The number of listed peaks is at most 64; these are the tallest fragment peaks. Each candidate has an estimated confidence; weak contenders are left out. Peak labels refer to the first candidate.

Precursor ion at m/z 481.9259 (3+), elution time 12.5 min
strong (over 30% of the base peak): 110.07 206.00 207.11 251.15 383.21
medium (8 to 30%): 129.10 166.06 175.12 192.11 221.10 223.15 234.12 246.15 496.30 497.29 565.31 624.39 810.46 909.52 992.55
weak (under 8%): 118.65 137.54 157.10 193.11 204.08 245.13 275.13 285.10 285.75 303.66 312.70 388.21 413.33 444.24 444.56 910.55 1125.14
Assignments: 175.12 y1+, 246.15 y2+, 383.21 y3+, 192.11 y3++, 496.30 y4+, 624.39 y5+, 312.70 y5++, 810.46 y7+, 909.52 y8+, 251.15 b2+, 388.21 b3+, 223.15 a2+, 275.13 int HH, 285.10 int HM(+15.99), 110.07 immonium H
Sequence: LHHM(+15.99)VADKIHAR [0.99]
PTMs: oxidation on M4
Molecular formula: C62H102N22O16S
Monoisotopic mass: 1442.7565 Da
Explained intensity: 50%
Bond coverage: 9 of 11
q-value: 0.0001
Protein match: DNA-directed RNA polymerase subunit beta (PF1564, Q8U0M3)
Position in protein: 991-1002
Organism: Pyrococcus furiosus
Precursor neutral mass: 1442.756 Da
Stretches of unproven order: L1-H2, A6-D7

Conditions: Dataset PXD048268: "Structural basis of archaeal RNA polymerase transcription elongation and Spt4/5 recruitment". The sample comes from Pyrococcus furiosus. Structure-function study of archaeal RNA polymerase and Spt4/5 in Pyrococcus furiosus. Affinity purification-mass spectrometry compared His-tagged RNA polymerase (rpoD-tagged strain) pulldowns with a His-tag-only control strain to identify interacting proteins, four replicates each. The protease used was trypsin. MS instrument: Q Exactive HF.